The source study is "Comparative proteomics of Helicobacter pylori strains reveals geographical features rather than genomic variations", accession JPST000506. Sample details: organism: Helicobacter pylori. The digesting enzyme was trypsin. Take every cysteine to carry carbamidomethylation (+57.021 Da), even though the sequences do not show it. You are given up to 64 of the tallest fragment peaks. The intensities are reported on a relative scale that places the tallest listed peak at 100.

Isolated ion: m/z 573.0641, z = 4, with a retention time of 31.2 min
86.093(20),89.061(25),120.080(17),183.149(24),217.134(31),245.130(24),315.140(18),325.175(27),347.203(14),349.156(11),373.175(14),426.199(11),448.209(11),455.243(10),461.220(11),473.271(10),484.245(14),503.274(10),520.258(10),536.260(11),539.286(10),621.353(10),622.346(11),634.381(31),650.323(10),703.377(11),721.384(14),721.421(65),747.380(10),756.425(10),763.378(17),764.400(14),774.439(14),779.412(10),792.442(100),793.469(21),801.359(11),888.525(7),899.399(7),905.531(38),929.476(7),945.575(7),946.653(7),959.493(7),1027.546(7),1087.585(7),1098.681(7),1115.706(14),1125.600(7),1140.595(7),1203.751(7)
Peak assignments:
Imm-F: 120.080
a2: 217.134
b2: 245.130
y6: 634.381
y7: 721.421
b7: 763.378
y8-H2O: 774.439
y8: 792.442
y9: 905.531
Best hit: MILSGFNPLNSPLIASSSLSLK
Match probability: 0.90
Modified residues: none
Calculated mass: 2288.2450 Da
Bonds covered: 6 of 21
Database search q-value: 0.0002
Order taken from the database: M1-I2, L3-N7, P8-L13, S17-K22